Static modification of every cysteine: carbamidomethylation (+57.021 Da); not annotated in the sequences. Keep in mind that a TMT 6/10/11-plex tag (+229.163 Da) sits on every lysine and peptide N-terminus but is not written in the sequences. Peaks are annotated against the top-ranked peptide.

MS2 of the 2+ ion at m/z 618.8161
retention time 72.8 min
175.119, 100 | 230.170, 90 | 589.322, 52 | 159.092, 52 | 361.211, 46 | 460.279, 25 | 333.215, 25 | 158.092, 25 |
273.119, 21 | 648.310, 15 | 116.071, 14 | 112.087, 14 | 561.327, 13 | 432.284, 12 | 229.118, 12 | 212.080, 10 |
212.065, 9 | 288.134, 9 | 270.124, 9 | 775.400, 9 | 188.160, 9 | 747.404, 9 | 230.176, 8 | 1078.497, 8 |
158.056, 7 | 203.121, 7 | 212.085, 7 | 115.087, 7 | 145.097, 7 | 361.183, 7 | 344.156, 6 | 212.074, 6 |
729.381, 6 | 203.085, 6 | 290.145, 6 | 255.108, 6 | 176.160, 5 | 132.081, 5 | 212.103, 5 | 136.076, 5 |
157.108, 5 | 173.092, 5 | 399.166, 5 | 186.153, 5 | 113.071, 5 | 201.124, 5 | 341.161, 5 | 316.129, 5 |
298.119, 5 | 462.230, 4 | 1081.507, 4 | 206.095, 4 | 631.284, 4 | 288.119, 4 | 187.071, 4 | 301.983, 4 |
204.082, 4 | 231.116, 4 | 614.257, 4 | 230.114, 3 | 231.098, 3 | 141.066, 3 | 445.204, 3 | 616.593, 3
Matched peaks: 175.119 (y1) | 230.170 (whole tag) | 589.322 (b3) | 159.092 (imm(W)) | 361.211 (b1) | 460.279 (b2) | 333.215 (a1) | 158.092 (y1-NH3) | 273.119 (y2-NH3) | 648.310 (y5) | 112.087 (imm(R-NH3)) | 561.327 (a3) | 432.284 (a2) | 229.118 (int VE) | 288.134 (int WT) | 270.124 (int WT-H2O) | 775.400 (b4) | 747.404 (a4) | 145.097 (int TA-CO) | 361.183 (y3) | 344.156 (y3-NH3) | 290.145 (y2) | 157.108 (y1-H2O) | 173.092 (int TA) | 201.124 (int VE-CO) | 316.129 (int EW) | 298.119 (int EW-H2O) | 462.230 (y4) | 631.284 (y5-NH3) | 288.119 (int TAD) | 187.071 (int AD) | 445.204 (y4-NH3)
Candidate: MVEWTADR - very strong
PTMs: only the fixed ones | Elemental formula: C51[13C]4H86N13[15N]O16S | Precursor mass error: +0.4 ppm | Intensity explained: 76% | Cleavages seen: 7 of 7 | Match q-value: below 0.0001 | Stretches of unproven order: none

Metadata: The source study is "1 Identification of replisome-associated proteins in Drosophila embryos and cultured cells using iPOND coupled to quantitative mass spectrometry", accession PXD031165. Taxon: Drosophila melanogaster. Recorded for this sample: material: whole embryos; time: 3-5 h after egg laying (post-MZT); extract: iPOND streptavidin pull-down of EdU-labelled nascent chromatin; multiplexed conditions: EdU pulse and thymidine chase replicates. The protein sample was treated with trypsin for digestion. These are HCD spectra.